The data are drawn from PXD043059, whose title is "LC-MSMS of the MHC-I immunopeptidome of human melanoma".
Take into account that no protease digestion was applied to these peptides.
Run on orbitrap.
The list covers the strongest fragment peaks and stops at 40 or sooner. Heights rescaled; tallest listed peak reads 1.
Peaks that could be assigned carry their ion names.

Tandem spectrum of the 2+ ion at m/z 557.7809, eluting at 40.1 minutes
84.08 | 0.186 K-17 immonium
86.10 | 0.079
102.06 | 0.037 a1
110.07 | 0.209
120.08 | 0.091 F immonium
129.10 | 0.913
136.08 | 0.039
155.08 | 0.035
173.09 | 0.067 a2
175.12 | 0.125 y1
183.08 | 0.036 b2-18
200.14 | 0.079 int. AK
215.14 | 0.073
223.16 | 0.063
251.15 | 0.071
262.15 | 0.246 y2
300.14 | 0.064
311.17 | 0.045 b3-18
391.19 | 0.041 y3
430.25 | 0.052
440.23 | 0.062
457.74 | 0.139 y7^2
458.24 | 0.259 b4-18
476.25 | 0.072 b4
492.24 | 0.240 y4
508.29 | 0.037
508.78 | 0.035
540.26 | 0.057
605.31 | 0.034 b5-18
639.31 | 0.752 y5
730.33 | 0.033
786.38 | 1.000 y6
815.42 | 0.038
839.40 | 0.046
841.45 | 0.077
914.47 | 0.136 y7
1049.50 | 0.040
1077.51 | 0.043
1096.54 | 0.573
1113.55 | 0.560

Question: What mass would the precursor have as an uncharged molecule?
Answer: 1113.547 Da [(m/z − 1.00728) × 2].

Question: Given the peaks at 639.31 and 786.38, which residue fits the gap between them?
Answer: The spacing of 147.07 matches phenylalanine (F), whose residue mass is 147.07.

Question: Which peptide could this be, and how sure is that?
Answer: EAKFFTESR [99%]

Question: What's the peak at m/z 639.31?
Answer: The signal at m/z 639.31 is annotated y5: the last 5 residues (FTESR), charge 1+.

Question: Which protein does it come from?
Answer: Staphylococcal nuclease domain-containing protein 1 (SND1, Q7KZF4), residues 247 to 255.